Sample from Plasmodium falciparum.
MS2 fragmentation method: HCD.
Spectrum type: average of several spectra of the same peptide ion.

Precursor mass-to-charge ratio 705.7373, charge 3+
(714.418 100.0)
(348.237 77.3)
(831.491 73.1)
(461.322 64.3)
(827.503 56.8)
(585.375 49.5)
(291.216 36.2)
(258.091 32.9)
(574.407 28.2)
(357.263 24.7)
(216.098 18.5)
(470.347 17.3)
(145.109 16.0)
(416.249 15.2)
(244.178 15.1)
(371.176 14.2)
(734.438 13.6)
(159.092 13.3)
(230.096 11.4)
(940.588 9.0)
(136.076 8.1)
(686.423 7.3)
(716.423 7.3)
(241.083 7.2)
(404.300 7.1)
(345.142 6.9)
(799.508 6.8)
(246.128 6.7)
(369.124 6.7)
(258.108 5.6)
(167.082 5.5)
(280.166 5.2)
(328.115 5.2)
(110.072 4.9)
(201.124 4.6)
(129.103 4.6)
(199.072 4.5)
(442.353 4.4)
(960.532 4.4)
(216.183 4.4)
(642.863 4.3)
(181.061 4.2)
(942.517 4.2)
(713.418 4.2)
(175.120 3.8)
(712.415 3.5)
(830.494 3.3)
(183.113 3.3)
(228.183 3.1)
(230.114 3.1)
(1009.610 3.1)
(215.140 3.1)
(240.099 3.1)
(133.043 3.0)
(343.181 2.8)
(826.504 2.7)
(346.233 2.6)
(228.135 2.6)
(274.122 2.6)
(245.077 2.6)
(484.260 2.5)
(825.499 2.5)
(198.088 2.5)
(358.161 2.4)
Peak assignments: 291.216 -> y1, 348.237 -> y2, 461.322 -> y3, 574.407 -> y4, 734.438 -> y5, 831.491 -> y6, 416.249 -> y6^2, 960.532 -> y7, 244.178 -> b1, 357.263 -> b2, 470.347 -> b3, 585.375 -> b4, 714.418 -> b5, 827.503 -> b6, 940.588 -> b7, 942.517 -> y7-H2O, 1009.610 -> b8-H2O, 216.183 -> a1, 442.353 -> a3, 686.423 -> a5, 799.508 -> a6, 183.113 -> internal IS-H2O, 198.088 -> internal SQ-H2O, 201.124 -> internal IS, 216.098 -> internal SQ, 230.096 -> internal PC[Carbamidomethyl]-CO, 230.114 -> internal QE-CO, 240.099 -> internal QE-H2O, 245.077 -> internal DE, 246.128 -> internal C[Carbamidomethyl]I-CO, 258.091 -> internal PC[Carbamidomethyl], 258.108 -> internal QE, 274.122 -> internal C[Carbamidomethyl]I, 345.142 -> internal SQE, 358.161 -> internal IDE, 371.176 -> internal PC[Carbamidomethyl]I, 484.260 -> internal PC[Carbamidomethyl]IL, 133.043 -> imm(C(cam)), 145.109 -> cleaved tag
Candidate: [iTRAQ4plex]-VIIDEIISQEPC[Carbamidomethyl]ILGK[iTRAQ4plex] (99%)
Molecular formula: C89[13C]6H163N21[15N]2O28S
Explained intensity: 86%
Backbone bonds with an ion: 14 of 15
Residues the ladder does not order: S8-Q9